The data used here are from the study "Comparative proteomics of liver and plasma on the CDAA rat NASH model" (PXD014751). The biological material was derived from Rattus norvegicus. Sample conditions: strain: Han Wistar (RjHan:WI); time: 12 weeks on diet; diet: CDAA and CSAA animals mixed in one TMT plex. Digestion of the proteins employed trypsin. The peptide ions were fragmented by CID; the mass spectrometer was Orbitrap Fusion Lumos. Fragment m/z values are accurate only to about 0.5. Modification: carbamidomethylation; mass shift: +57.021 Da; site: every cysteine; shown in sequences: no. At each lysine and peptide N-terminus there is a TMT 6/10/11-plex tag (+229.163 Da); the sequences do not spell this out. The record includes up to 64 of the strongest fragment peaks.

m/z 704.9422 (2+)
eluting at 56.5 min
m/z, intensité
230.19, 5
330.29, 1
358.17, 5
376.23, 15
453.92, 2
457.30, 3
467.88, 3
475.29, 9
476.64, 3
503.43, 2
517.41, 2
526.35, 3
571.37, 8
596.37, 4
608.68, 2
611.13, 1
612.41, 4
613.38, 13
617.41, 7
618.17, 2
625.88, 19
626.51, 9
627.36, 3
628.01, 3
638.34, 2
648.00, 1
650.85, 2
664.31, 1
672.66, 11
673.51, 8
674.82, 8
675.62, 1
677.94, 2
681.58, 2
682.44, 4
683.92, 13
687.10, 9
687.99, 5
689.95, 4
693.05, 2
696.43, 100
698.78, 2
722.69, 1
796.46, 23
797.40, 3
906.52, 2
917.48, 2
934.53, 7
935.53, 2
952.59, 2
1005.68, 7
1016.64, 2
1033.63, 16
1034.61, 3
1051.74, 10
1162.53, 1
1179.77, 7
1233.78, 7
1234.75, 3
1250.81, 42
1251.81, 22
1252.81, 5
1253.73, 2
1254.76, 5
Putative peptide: QVRPSHVK (very strong, 98%)
Mods: only the fixed ones
Formula: C57[13C]8H111N17[15N]2O15
Monoisotopic mass: 1407.8716 Da
Precursor mass error: -1.3 ppm
Explained intensity: 24%
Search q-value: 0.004
Stretches of unproven order: P4-S5
Peak labels: y5 = 796.46, b7 = 1033.63, y1 = 376.23, b3 = 613.38, y7 = 1051.74, y2 = 475.29, a7 = 1005.68, b1 = 358.17, b3-NH3 = 596.37, y3 = 612.41, y7++ = 526.35, b7-NH3 = 1016.64, b6-NH3 = 917.48, y6 = 952.59